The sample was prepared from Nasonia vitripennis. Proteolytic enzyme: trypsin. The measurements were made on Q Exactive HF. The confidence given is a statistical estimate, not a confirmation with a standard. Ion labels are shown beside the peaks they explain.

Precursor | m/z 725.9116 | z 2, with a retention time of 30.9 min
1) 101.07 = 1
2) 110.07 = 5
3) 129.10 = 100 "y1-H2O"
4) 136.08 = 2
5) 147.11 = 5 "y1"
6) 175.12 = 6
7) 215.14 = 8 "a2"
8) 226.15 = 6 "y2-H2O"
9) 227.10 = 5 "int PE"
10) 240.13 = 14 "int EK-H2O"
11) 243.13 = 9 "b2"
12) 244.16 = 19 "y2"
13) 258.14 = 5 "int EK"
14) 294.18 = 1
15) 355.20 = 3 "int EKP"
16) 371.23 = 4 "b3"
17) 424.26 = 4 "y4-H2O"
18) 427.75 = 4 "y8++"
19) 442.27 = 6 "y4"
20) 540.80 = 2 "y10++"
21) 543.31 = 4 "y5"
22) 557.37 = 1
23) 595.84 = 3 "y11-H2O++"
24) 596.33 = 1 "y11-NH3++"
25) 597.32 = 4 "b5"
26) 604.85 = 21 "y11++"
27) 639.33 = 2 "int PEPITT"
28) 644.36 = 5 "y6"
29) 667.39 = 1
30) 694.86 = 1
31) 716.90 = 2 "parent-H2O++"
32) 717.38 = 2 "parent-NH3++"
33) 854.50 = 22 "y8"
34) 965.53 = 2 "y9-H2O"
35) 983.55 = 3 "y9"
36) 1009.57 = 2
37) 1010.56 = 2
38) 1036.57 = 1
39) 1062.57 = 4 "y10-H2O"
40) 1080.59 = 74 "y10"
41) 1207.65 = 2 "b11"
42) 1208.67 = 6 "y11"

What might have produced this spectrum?
LEKPEPITTPTPK
Match confidence: 99%
Competing matches: none found

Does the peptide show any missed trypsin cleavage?
No site was missed.